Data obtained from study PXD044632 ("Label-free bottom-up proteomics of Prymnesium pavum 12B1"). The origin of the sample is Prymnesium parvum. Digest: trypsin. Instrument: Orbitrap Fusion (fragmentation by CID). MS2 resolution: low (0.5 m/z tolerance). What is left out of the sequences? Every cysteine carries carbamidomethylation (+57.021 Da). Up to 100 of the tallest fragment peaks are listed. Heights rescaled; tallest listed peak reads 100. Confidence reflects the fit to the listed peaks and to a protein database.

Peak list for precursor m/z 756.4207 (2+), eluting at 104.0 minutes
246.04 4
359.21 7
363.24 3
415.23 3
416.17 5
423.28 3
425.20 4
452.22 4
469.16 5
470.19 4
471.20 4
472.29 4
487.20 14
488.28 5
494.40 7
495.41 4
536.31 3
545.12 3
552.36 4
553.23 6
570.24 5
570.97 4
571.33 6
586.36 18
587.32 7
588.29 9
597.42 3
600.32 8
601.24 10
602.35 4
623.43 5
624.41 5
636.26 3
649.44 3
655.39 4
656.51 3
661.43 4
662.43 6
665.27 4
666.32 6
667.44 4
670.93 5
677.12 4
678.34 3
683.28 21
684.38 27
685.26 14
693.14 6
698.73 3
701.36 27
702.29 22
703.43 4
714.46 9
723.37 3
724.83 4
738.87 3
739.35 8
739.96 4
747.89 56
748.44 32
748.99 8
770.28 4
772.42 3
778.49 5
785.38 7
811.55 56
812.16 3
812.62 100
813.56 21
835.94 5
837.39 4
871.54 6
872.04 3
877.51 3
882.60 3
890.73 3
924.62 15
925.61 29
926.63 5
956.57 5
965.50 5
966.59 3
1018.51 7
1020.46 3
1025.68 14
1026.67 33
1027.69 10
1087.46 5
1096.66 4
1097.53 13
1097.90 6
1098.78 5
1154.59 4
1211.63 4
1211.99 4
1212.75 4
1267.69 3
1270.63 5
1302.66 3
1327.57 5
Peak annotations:
mz,ion
359.21,y3
472.29,y4
601.24,y5
714.46,y6
811.55,y7
924.62,y8
1025.68,y9
1096.66,y10
416.17,b4
487.20,b5
588.29,b6
701.36,b7
469.16,b5-H2O
570.24,b6-H2O
571.33,b6-NH3
683.28,b7-H2O
684.38,b7-NH3
488.28,b5 isotope
602.35,y5 isotope
685.26,b7-NH3 isotope
Leading candidate: TAENATLPLELLAR, 0.99
PTMs: none
Molecular formula: C66H114N18O22
Monoisotopic mass: 1510.8355 Da
Error: -5.7 ppm
Cleavages seen: 8 of 13
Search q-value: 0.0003
Precursor neutral mass: 1510.827 Da
Residues the ladder does not order: T1-N4, L12-R14